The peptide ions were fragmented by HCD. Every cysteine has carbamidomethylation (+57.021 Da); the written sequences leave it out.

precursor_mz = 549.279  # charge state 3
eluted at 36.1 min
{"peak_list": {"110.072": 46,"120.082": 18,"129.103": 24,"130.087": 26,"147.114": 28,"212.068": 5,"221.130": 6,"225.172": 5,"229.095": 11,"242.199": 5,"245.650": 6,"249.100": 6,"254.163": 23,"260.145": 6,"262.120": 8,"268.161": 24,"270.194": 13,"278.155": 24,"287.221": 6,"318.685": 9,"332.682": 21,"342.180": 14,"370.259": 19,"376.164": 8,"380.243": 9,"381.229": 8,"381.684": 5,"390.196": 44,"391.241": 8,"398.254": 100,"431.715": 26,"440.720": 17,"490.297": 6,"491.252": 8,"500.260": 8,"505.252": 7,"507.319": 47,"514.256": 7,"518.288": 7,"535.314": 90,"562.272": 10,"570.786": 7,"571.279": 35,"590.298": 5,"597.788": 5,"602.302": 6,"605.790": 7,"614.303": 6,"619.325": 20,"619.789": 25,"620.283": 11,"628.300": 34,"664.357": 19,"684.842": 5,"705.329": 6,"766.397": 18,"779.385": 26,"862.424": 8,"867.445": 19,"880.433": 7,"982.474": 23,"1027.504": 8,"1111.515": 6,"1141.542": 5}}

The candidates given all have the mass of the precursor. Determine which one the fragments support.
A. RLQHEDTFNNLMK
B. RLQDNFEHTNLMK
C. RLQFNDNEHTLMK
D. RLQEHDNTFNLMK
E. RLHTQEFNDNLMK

Answer: A

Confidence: 0.99
Interpreted peaks: b3 = 398.25, b4 = 535.31, a4 = 507.32, Imm-H = 110.07, b6++ = 390.20, b9++ = 571.28, b10++ = 628.30, y1 = 147.11, y1-NH3 = 130.09, b7-H2O++ = 431.72, b6 = 779.39, b10-NH3++ = 619.79, y1-H2O = 129.10, b4++ = 268.16, y2 = 278.16, y8 = 982.47, b5++ = 332.68, y5 = 619.33, y7 = 867.45, a3 = 370.26, b5 = 664.36, y6 = 766.40, Imm-F = 120.08, b7++ = 440.72, int(NNL) = 342.18, b2 = 270.19, int(NN) = 229.10, b9-H2O++ = 562.27, b3-H2O = 380.24, b7-H2O = 862.42, b8 = 1027.50, b3-NH3 = 381.23, int(FNN) = 376.16, int(FN) = 262.12, y3 = 391.24, b4-NH3 = 518.29, b8++ = 514.26, b7 = 880.43, b8-H2O++ = 505.25, y2-H2O = 260.15, y5-NH3 = 602.30, y9 = 1111.52, b9 = 1141.54, b11++ = 684.84, b6-NH3++ = 381.68, a2 = 242.20